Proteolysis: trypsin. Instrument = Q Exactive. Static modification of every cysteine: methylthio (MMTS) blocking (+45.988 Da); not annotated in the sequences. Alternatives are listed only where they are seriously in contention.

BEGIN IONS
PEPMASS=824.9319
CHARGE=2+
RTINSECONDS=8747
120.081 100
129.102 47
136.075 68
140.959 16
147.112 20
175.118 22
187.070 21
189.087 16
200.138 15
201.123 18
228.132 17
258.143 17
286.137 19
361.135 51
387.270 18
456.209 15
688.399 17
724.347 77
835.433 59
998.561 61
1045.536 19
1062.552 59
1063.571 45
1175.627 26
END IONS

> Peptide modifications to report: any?
Yep: oxidation on M9.

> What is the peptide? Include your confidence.
#1 STGDILNLM[Oxidation]SVDVLR - 99%

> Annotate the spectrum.
998.561 y9-CH4SO
835.433 y7
1062.552 y9
361.135 b4
175.118 y1
1045.536 y9-NH3
286.137 GDI internal
387.270 y3
688.399 y6
189.087 b2
456.209 b5-H2O

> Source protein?
Bile pigment transporter 1 (BPT1, P14772), residues 389 to 403.

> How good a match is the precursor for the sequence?
The calculated value is m/z 824.9324, and the resulting error is -0.6 ppm.